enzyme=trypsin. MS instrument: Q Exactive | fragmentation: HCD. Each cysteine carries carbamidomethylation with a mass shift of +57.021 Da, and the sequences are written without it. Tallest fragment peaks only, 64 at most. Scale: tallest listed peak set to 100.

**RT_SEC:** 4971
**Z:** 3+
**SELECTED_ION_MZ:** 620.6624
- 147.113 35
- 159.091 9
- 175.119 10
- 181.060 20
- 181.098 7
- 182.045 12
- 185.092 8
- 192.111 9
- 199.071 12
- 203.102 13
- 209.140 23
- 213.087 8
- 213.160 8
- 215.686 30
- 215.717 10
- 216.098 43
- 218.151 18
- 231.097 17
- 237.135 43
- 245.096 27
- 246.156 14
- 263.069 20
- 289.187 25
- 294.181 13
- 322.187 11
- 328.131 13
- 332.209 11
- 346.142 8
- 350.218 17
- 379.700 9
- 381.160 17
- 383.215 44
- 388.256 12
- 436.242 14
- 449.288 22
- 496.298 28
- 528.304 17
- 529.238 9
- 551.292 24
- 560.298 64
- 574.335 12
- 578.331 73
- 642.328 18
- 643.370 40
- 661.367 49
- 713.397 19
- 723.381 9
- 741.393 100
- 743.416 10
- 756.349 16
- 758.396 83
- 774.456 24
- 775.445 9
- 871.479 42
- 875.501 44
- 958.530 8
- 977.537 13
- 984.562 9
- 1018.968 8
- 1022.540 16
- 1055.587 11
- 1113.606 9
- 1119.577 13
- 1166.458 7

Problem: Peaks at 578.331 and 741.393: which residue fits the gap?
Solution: The gap is 163.062, which matches tyrosine (Y), residue mass 163.063.

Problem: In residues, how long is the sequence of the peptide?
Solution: Peptide length = 16 residues.

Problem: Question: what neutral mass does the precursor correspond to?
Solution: Evaluating 3 × (m/z − 1.00728) gives 1858.965 Da.

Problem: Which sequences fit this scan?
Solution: HVLVEYPM(ox)TLSWVAAK, 99%

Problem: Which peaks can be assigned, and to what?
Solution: y1 +K = 147.113, y2 +A = 218.151, y3 +A = 289.187, y4 +V = 388.256, y5 +W = 574.335, y6 +S = 661.367, y7 +L = 774.456, y8 +T = 875.501, y9 +M(ox) = 1022.540, y10 2+ +P = 560.298, b2 +HV = 237.135, b3 +L = 350.218, b4 +V = 449.288, b5 +E = 578.331, b6 +Y = 741.393, y9-CH4SO = 958.530, y10-CH4SO = 1055.587, y10-H2O 2+ = 551.292, b3-H2O = 332.209, b6-H2O = 723.381, a2 = 209.140, a6 = 713.397, VL internal = 213.160, PM(ox) internal = 245.096, PM(ox)T-H2O internal = 328.131, PM(ox)T internal = 346.142, imm. W = 159.091

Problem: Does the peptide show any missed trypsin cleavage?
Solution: Count: 0.